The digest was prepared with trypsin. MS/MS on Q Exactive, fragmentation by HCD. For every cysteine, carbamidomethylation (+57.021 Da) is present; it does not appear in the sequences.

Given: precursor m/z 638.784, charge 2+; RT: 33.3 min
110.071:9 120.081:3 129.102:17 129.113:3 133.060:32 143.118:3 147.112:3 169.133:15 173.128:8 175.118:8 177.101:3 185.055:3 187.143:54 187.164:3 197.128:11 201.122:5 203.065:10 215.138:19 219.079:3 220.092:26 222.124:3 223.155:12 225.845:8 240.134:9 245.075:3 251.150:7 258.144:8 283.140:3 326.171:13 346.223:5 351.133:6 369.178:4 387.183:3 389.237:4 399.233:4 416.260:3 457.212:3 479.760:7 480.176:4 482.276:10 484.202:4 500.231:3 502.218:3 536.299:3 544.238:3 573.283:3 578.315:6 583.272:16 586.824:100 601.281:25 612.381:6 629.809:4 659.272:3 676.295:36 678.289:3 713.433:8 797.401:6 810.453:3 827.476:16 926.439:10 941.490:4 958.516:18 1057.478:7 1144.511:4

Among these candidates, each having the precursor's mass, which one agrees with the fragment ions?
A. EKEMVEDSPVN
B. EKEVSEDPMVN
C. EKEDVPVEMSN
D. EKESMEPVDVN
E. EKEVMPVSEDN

Answer: C

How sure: highly likely, 90%
Interpreted peaks: 133.060 [y1], 220.092 [y2], 351.133 [y3], 480.176 [y4], 676.295 [y6], 258.144 [b2], 387.183 [b3], 502.218 [b4], 601.281 [b5], 797.401 [b7], 926.439 [b8], 1057.478 [b9], 1144.511 [b10], 203.065 [y2-NH3], 659.272 [y6-NH3], 240.134 [b2-H2O], 369.178 [b3-H2O], 484.202 [b4-H2O], 583.272 [b5-H2O], 573.283 [a5], 326.171 [internal PVE], 457.212 [internal PVEM], 544.238 [internal PVEMS]